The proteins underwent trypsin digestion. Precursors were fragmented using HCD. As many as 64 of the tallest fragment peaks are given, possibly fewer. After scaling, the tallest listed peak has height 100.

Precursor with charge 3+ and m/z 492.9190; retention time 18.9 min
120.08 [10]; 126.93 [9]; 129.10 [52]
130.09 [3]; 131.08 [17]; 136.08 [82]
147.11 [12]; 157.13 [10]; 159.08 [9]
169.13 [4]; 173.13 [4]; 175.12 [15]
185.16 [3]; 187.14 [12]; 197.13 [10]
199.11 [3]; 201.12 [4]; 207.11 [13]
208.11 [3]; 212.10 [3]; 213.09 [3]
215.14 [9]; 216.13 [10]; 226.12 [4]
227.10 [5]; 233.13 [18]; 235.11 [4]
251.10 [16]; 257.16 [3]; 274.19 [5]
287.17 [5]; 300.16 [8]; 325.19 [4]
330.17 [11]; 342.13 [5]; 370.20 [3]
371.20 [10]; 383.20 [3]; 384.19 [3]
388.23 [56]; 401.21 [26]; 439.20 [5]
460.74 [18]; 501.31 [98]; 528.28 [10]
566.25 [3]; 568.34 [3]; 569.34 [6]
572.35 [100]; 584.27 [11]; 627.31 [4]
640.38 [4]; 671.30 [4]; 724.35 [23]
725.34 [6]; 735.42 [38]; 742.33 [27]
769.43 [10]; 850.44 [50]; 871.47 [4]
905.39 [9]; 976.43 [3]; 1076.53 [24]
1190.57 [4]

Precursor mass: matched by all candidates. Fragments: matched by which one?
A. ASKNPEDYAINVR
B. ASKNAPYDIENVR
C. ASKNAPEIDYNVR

Result: A, ASKNPEDYAINVR.

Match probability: 0.99
Fragment ions: 131.08 -> a_2, 136.08 -> immonium Y, 159.08 -> b_2, 175.12 -> y_1, 199.11 -> internal-PE-CO, 207.11 -> internal-YA-CO, 212.10 -> internal-NP, 216.13 -> internal-SK, 227.10 -> internal-PE, 235.11 -> internal-YA, 257.16 -> y_2-NH3, 274.19 -> y_2, 287.17 -> b_3, 330.17 -> internal-SKN, 342.13 -> internal-PED, 371.20 -> y_3-NH3, 383.20 -> b_4-H2O, 384.19 -> b_4-NH3, 388.23 -> y_3, 401.21 -> b_4, 501.31 -> y_4, 572.35 -> y_5, 627.31 -> b_6, 735.42 -> y_6, 742.33 -> b_7, 850.44 -> y_7, 905.39 -> b_8, 976.43 -> b_9, 1076.53 -> y_9, 1190.57 -> y_10